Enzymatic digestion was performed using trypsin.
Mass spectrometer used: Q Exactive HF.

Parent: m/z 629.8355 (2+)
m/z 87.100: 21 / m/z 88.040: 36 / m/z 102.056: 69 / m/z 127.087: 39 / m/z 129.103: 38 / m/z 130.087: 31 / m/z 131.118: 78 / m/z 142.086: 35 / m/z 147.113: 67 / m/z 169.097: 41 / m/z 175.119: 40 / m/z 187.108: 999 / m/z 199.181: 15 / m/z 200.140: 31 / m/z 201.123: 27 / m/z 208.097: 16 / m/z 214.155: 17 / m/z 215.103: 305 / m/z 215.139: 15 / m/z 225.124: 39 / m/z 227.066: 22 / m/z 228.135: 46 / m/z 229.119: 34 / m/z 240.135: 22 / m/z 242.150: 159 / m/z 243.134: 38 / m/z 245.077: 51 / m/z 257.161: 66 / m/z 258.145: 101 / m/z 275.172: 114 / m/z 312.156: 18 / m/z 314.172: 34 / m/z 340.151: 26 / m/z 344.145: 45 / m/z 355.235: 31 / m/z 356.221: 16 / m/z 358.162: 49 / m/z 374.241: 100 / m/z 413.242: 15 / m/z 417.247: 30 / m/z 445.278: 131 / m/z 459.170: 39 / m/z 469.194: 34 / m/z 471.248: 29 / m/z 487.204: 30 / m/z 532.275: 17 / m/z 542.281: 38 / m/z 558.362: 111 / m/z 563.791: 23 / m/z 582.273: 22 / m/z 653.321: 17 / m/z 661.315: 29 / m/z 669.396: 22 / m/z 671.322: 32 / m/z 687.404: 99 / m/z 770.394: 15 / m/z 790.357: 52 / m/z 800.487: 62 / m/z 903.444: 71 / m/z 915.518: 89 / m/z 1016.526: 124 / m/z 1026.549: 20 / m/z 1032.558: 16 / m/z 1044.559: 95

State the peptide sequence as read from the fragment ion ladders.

A precursor at m/z 629.8355 with charge 2+ means a neutral mass of 1257.656 Da.

In the y series, reading runs from the C-terminus and begins at water plus a proton (19.018):
y1 147.113: +128.095 = K
y2 275.172: +128.059 = Q
y3 374.241: +99.069 = V
y4 445.278: +71.037 = A
y5 558.362: +113.084 = L/I
y6 687.404: +129.042 = E
y7 800.487: +113.083 = L/I
y8 915.518: +115.031 = D
y9 1044.559: +129.041 = E
Taking the last y ion from MH+ leaves 214.10 = a gap that could be D + V

From the N-terminus, the b series, with one proton (1.007) as its origin:
b2 215.103: +214.096 = a gap that could be D + V
b3 344.145: +129.042 = E
b4 459.170: +115.025 = D

These singly charged ions give only part of the sequence: (214.096 Da)EDLELAVQK. Read L as L or I.

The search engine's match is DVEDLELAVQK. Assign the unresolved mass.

DV weighs 214.095, for the gap of 214.096.
The peptide's calculated mass is 1257.645 Da.

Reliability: 99%
Fragment annotation: 88.040 a1, 102.056 E immonium, 129.103 y1-H2O, 130.087 y1-NH3, 147.113 y1, 187.108 a2, 200.140 int. VQ-CO, 201.123 int. VE-CO, 215.103 b2, 215.139 int. LE-CO, 225.124 int. LE-H2O, 227.066 int. ED-H2O, 228.135 int. VQ, 229.119 int. VE, 243.134 int. LE, 245.077 int. ED, 257.161 y2-H2O, 258.145 y2-NH3, 275.172 y2, 314.172 int. ELA, 340.151 int. EDL-H2O, 344.145 b3, 356.221 int. LEL, 358.162 int. EDL, 374.241 y3, 413.242 int. ELAV, 445.278 y4, 459.170 b4, 471.248 int. DLEL, 487.204 int. EDLE, 558.362 y5, 669.396 y6-H2O, 687.404 y6, 800.487 y7, 915.518 y8, 1026.549 y9-H2O, 1044.559 y9